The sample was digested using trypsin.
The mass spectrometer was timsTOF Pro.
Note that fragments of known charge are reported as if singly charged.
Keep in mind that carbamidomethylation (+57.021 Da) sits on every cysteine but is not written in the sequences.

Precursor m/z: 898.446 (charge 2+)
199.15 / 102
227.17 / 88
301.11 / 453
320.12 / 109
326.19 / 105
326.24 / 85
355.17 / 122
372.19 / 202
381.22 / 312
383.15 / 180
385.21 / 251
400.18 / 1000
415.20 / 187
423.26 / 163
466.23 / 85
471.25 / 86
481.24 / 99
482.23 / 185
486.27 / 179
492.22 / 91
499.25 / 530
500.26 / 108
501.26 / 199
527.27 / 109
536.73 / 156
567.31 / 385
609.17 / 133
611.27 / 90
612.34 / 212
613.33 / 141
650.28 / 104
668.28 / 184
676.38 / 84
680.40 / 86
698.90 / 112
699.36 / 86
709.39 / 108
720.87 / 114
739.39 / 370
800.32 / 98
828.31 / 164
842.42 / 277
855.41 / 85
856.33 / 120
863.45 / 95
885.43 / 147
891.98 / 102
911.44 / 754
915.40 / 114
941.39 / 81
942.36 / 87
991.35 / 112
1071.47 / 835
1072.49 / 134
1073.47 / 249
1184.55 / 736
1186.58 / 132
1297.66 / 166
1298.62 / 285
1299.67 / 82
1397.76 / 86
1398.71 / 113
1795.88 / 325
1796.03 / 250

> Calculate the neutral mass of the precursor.
Multiplying (m/z − 1.00728) by 2 gives a neutral mass of 1794.877 Da.

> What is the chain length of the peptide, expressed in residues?
Number of residues: 16.

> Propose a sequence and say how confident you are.
NADVVLLCGDLNMHPK 99%

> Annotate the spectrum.
b4 = 400.18; y9 = 1071.47; y8 = 911.44; y10 = 1184.55; b5 = 499.25; b3 = 301.11; y6 = 739.39; prec = 1795.88; y3 = 381.22; internal-ADVV = 385.21; b6 = 612.34; a4 = 372.19; b5-NH3 = 482.23; b4-NH3 = 383.15; internal-VLLC = 486.27; y11 = 1297.66; b8 = 885.43; b5-H2O = 481.24; internal-LL = 227.17; internal-VLL = 326.24

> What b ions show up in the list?
b3, b4, b5, b6 and b8.

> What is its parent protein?
Sphingomyelin phosphodiesterase 2 (Smpd2, O70572), residues 169 to 184.

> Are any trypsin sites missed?
Missed sites: 0.

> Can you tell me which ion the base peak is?
m/z 400.18 represents b4, namely the first 4 residues (NADV), charge 1+.